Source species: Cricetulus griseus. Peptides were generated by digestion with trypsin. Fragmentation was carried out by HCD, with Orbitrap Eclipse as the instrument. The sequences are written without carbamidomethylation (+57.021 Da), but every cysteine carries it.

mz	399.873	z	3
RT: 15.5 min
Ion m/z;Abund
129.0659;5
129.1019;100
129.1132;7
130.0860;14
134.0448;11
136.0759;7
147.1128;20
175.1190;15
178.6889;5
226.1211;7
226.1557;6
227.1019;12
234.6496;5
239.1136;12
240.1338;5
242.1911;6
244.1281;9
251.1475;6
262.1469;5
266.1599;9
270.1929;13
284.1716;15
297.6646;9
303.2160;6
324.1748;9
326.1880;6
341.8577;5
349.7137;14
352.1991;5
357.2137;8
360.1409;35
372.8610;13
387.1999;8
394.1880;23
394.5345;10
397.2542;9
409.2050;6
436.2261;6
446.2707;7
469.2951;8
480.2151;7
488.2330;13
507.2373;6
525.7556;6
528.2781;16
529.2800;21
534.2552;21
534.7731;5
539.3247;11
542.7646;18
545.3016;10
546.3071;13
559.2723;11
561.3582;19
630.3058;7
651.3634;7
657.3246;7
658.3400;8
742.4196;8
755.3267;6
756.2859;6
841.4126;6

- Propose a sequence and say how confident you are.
  IKDPNAAKPED [99%]

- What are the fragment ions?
  134.04  y1 +D
360.14  y3 +PE
488.23  y4 +K
559.27  y5 +A
630.31  y6 +A
841.41  y8 +PN
542.76  y10++ +KD
242.19  b2 +IK
357.21  b3 +D
534.26  y10-NH3++

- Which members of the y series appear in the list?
  y1, y3, y4, y5, y6, y8 and y10.

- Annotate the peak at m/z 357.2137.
  The ion b3 gives the peak at m/z 357.2137; it corresponds to the first 3 residues (IKD), charge 1+.

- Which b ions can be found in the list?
  b2 and b3.

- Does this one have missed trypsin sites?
  Missed cleavage count: 1; located after K2.